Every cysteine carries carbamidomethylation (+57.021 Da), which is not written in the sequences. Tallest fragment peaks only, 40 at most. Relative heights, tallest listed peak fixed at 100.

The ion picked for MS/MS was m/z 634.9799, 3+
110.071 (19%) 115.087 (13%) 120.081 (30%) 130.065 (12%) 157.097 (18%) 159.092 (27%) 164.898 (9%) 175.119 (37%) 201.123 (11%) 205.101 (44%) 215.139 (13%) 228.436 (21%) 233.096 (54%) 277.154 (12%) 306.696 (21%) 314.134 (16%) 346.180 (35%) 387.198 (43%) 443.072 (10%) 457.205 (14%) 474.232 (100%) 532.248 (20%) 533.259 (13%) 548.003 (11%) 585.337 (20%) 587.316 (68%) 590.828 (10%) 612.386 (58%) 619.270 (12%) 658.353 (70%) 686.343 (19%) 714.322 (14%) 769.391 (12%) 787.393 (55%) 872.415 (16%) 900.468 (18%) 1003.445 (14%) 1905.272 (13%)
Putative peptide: TMLWPTDSALEALSPDR
Posterior probability: 99%
Modifications: none
Calculated mass: 1901.9193 Da
Precursor mass error: -0.8 ppm
Explained intensity: 60%
Protein match: Stabilin 1 (Stab1, D3ZWH1)
Protein positions: 1864-1880
Precursor neutral mass: 1901.918 Da
Specificity: one end was not made by the enzyme
Marked peaks: 474.232 y4, 658.353 y6, 587.316 y5, 787.393 y7, 233.096 b2, 205.101 a2, 387.198 y3, 175.119 y1, 346.180 b3, 159.092 Imm-W, 686.343 y13(2+), 314.134 int PTD, 457.205 y4-NH3, 769.391 y7-H2O, 201.123 int LS

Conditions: organism=Rattus norvegicus. Recorded for this sample: material: decellularized polycaprolactone fiber reinforced biotube. Proteolytic enzyme: trypsin. Setup: Orbitrap Fusion, HCD.